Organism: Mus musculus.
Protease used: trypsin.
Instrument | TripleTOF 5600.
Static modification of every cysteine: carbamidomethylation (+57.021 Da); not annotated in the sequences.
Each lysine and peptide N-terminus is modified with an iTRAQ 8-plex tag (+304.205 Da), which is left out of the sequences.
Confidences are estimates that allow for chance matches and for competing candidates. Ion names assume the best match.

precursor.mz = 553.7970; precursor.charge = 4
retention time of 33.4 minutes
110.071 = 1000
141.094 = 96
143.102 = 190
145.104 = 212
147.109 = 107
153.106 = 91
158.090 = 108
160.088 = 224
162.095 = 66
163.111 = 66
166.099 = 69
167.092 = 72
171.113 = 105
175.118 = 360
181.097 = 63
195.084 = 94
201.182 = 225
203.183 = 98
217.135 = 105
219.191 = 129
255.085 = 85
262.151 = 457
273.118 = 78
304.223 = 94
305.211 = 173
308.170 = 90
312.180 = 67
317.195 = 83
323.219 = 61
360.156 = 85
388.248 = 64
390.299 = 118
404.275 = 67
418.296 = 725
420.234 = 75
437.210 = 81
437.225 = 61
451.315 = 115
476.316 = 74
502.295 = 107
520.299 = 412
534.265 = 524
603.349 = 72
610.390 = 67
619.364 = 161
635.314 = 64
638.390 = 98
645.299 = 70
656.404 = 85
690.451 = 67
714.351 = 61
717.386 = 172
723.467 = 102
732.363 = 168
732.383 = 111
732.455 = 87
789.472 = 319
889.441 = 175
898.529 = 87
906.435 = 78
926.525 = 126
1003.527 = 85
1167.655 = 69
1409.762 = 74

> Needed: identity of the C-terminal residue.
The residue is arginine (R).

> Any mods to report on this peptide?
No modification to report.

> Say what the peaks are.
| m/z | ion |
|---|---|
| 110.07 | imm H |
| 158.09 | y_1-NH3 |
| 175.12 | y_1 |
| 273.12 | y_2-NH3 |
| 305.21 | cleaved tag |
| 308.17 | LGH internal |
| 360.16 | PFD internal |
| 437.21 | y_3 |
| 502.30 | b_2-H2O |
| 520.30 | b_2 |
| 534.27 | y_4 |
| 619.36 | b_3 |
| 635.31 | y_5 |
| 714.35 | y_6-H2O |
| 732.36 | y_6 |
| 732.38 | b_12-NH3 2+ |
| 732.46 | b_4 |
| 789.47 | b_5 |
| 926.53 | b_6 |
| 1167.66 | b_8 |
| 1409.76 | b_11 |

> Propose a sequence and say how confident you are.
TNVLGHLQQGGAPTPFDR (confidence 99%)

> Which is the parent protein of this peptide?
ATP-dependent 6-phosphofructokinase, liver type (Pfkl, P12382), residues 655 to 672.

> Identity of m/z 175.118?
m/z 175.118 is labelled y_1, which refers to the last residue (R), charge 1+.

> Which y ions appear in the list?
y1, y3, y4, y5 and y6.

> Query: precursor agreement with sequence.
Calc. m/z 553.7999, error -5.2 ppm.